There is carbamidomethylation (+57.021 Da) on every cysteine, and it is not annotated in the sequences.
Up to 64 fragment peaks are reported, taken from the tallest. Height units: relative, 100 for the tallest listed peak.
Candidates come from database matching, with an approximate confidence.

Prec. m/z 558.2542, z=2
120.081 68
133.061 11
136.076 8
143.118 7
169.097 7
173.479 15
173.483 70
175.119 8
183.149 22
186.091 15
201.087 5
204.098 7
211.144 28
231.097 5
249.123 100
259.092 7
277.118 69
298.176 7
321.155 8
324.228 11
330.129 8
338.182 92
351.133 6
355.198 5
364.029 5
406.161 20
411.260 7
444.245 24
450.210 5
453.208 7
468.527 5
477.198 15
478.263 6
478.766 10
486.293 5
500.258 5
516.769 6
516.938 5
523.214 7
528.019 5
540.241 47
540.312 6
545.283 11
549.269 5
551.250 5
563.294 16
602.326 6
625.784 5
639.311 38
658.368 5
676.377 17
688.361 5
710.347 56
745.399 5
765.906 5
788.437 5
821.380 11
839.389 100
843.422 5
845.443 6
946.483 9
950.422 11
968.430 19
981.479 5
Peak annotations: 120.081 immonium F; 136.076 immonium Y; 175.119 y1; 201.087 internal EA; 231.097 internal EE-CO; 249.123 a2; 259.092 internal EE; 277.118 b2; 321.155 y2-NH3; 330.129 internal EEA; 338.182 y2; 406.161 b3; 453.208 y3; 477.198 b4; 523.214 y4-NH3; 540.241 y4; 639.311 y5; 710.347 y6; 821.380 y7-H2O; 839.389 y7; 950.422 y8-H2O; 968.430 y8
Sequences that fit:
* FEEAVSDYR - very high
Modifications: none
Molecular formula: C49H70N12O18
Calculated mass: 1114.4931 Da
Protein's organism: Chlamydomonas reinhardtii
Order not fixed by the main ion series: none

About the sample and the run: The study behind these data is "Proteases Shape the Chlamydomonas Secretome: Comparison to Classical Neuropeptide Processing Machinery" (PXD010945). The biological material was derived from Chlamydomonas reinhardtii. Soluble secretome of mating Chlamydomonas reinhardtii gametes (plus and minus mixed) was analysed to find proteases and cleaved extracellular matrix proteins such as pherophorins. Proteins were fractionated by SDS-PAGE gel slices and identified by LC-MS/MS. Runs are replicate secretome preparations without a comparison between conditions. Sample details: material: soluble secretome of mating gametes; extract: SDS-PAGE gel slice, tryptic digest. Cleavage enzyme: trypsin. Mass spectrometer: Orbitrap Fusion. Fragmentation method: HCD.